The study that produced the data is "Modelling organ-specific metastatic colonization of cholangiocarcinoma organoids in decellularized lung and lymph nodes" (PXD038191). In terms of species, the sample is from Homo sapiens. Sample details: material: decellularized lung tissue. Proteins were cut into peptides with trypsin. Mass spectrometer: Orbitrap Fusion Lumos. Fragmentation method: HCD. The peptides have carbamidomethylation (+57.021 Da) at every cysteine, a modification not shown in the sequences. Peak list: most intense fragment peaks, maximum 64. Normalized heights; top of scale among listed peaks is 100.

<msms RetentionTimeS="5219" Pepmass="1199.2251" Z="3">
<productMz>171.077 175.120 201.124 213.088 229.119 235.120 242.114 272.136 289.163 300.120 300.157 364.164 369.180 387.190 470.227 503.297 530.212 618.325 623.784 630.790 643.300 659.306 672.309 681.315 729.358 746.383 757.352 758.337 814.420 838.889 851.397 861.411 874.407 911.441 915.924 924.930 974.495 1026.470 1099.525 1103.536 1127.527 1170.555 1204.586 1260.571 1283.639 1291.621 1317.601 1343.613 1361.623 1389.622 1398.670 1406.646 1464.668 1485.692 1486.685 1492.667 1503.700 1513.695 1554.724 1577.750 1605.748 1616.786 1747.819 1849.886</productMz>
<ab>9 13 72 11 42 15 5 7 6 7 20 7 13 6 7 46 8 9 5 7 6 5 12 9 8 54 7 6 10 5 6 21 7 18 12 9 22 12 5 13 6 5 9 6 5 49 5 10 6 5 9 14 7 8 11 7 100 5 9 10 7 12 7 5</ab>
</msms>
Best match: DIASTPHELYRN(deam)DYATMLPDSTEIDQDTINR 0.98
Chemical formula: C152H235N41O58S; Calculated mass: 3594.6420 Da; Share of listed intensity explained: 79%; Cleavages seen: 24 of 30; Protein's organism: Homo sapiens; Residues whose order the peaks leave open: D1-I2, P6-E8, L9-R11, T28-I29
Peak annotations:
1503.70,y13+
201.12,a2+
746.38,y6+
1291.62,y11+
503.30,y4+
229.12,b2+
974.50,y8+
861.41,y7+
300.16,b3+
235.12,internal-PH
1406.65,y12+
175.12,y1+
1103.54,y9+
369.18,b4-H2O+
915.92,b16-H2O++
1616.79,y14+
1486.69,y13-NH3+
213.09,internal-PD
1204.59,y10+
924.93,b16++
1554.72,y26++
1398.67,b12+
618.33,y5+
1485.69,y13-H2O+
530.21,internal-PDSTE
729.36,y6-NH3+
272.14,y2-NH3+
757.35,b13++
300.12,internal-PDS
364.16,internal-PHE
470.23,b5-H2O+
874.41,b15++
289.16,y2+
643.30,internal-PDSTEI
851.40,b8+
387.19,b4+
1283.64,b11+
1513.70,b13+
838.89,b14++
1389.62,y12-NH3+